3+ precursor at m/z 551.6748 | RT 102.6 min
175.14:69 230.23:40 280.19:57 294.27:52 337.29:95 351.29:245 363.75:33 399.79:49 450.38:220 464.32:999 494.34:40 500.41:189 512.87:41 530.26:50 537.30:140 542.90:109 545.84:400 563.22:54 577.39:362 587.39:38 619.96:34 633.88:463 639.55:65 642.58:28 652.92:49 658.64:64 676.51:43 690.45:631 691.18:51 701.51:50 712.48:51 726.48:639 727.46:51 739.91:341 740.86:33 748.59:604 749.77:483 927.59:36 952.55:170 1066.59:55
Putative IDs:
#1 [+229.1629]-K[+229.1629]NPEPELLVR, confident, 99%
Chemical formula: C69[13C]8H131N17[15N]2O20
Error: -0.1 ppm
Share of listed intensity explained: 68%
Cleavages seen: 9 of 9
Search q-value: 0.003
Species: Mus musculus
Measured neutral mass: 1652.003 Da
Specificity: one end was not made by the enzyme
Peak assignments:
y1 175.14
y4 500.41
y6 726.48
y6²⁺ 363.75
y8 952.55
y9 1066.59
b1 587.39
b1²⁺ 294.27
b2 701.51
b2²⁺ 351.29
b3²⁺ 399.79
b4 927.59
b4²⁺ 464.32
b5²⁺ 512.87
b6²⁺ 577.39
b7²⁺ 633.88
b8²⁺ 690.45
b9²⁺ 739.91
precursor-H2O³⁺ 545.84
y6 13C 727.46

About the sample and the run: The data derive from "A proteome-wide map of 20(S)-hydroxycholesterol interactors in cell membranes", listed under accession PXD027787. Organism of origin: Mus musculus. The sample: strain: NIH3T3; material: cell lysate; extract: biotinylated 20(S)-hydroxycholesterol probe pulldown; method: TMT6plex labelling, real-time search. enzyme=trypsin. Ion dissociation was performed by CID. Fragment masses are of low resolution, good to about 0.5 m/z.